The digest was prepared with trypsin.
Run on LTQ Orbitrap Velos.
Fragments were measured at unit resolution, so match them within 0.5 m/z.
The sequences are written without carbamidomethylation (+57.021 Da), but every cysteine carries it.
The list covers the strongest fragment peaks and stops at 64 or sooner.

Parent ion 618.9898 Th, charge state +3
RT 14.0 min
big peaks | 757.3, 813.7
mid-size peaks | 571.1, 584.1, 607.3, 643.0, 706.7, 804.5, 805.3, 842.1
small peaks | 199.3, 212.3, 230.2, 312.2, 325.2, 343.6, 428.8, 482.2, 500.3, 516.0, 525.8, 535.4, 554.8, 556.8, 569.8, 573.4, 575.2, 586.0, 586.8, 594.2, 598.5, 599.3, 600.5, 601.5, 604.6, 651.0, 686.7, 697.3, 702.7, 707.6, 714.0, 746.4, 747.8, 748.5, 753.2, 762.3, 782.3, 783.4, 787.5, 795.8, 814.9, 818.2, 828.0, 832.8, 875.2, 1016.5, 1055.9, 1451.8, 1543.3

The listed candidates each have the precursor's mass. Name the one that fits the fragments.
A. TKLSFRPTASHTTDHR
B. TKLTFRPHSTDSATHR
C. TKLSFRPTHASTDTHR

Candidate B: TKLTFRPHSTDSATHR.

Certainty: 99%
Peak labels:
* 813.7 = y14^2
* 757.3 = y13^2
* 804.5 = y14-H2O^2
* 571.1 = y5
* 706.7 = y12^2
* 643.0 = b11^2
* 343.6 = b3
* 212.3 = b2-H2O
* 747.8 = b6
* 230.2 = b2